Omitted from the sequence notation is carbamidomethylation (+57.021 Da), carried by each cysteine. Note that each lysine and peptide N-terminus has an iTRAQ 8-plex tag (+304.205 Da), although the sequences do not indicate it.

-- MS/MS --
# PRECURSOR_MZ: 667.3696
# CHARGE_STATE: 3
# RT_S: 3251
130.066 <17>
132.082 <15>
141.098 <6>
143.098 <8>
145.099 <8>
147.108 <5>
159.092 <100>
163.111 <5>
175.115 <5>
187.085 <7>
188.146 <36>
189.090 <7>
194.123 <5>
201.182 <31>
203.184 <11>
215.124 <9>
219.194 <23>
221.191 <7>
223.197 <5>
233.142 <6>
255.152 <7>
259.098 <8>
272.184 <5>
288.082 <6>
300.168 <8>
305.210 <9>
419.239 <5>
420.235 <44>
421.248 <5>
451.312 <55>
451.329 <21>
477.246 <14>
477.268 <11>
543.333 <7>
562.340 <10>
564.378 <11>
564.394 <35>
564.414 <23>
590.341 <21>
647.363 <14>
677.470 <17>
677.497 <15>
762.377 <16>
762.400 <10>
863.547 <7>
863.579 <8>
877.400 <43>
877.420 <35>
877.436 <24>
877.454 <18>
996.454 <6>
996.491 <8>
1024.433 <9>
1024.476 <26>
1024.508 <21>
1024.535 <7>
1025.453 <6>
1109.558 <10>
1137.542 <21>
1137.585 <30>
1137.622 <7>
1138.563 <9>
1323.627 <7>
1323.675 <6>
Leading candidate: DGLGN[+0.9840]DFLWLLK [0.99]
Formula: C80[13C]14H146N20[15N]2O25
Bond coverage: 11 of 11
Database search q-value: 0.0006
Measured neutral mass: 1999.087 Da
Order not fixed by the main ion series: none
Peak identities: 451.312 y1 | 564.394 y2 | 677.497 y3 | 863.579 y4 | 420.235 b1 | 477.268 b2 | 590.341 b3 | 647.363 b4 | 762.400 b5 | 877.420 b6 | 1024.476 b7 | 1137.585 b8 | 1323.675 b9 | 562.340 a3 | 996.491 a7 | 288.082 GN[+0.9840]D internal | 300.168 LW internal | 159.092 imm W

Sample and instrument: The biological material was derived from Arachis hypogaea. Conditions of this sample: run type: fraction series; material: shell; extract: high-pH reversed-phase peptide fraction; itraq channels: mixed treatment conditions. Protein digestion was performed with trypsin. Instrument = TripleTOF 5600.